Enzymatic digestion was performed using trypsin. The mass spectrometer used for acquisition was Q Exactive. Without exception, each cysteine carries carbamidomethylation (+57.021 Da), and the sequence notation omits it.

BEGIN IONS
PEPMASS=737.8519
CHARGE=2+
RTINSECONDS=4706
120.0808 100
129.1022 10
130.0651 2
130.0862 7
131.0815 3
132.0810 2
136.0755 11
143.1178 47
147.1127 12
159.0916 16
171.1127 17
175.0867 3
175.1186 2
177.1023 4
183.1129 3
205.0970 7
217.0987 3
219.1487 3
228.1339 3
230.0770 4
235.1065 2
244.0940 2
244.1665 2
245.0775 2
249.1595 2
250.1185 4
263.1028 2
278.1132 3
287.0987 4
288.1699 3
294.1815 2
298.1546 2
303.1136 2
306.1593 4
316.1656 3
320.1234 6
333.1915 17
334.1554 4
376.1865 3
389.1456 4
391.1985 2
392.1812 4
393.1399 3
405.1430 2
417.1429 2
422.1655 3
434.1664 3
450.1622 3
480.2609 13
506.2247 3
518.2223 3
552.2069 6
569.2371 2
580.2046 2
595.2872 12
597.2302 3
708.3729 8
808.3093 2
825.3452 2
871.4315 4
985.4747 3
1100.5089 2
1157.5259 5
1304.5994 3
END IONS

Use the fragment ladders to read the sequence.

Precursor (2+) at m/z 737.8519: neutral mass 1473.689 Da.

y series, read from the C-terminus, beginning at water plus a proton (19.018):
y1 147.1127: +128.0949 = K
y2 333.1915: +186.0788 = W
y3 480.2609: +147.0694 = F
y4 595.2872: +115.0263 = D
y5 708.3729: +113.0857 = L/I
y6 871.4315: +163.0586 = Y
y7 985.4747: +114.0432 = N
y8 1100.5089: +115.0342 = D
y9 1157.5259: +57.0170 = G
y10 1304.5994: +147.0735 = F
From the last y ion to the whole peptide (MH+): 170.10 = a gap that could be A + V, or G + L/I

From these steps alone: {170.10}FGDNYLDFWK. I and L are not distinguished.

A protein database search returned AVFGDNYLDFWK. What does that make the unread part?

170.10 = AV (calculated 170.106)
Peptide mass: 1473.693 Da (calculated).

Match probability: 99%
Peak labels: 120.0808 [immonium F], 129.1022 [y1-H2O], 130.0862 [y1-NH3], 136.0755 [immonium Y], 143.1178 [a2], 147.1127 [y1], 159.0916 [immonium W], 171.1127 [b2], 177.1023 [int. FG-CO], 205.0970 [int. FG], 230.0770 [int. DN], 235.1065 [int. DF-CO], 250.1185 [int. NY-CO], 263.1028 [int. DF], 278.1132 [int. NY], 287.0987 [int. GDN], 306.1593 [int. FW-CO], 316.1656 [y2-NH3], 320.1234 [int. FGD], 333.1915 [y2], 334.1554 [int. FW], 376.1865 [int. LDF], 391.1985 [int. NYL], 392.1812 [int. YLD], 393.1399 [int. DNY], 434.1664 [int. FGDN], 450.1622 [int. GDNY], 480.2609 [y3], 506.2247 [int. DNYL], 595.2872 [y4], 708.3729 [y5], 871.4315 [y6], 985.4747 [y7], 1100.5089 [y8], 1157.5259 [y9], 1304.5994 [y10]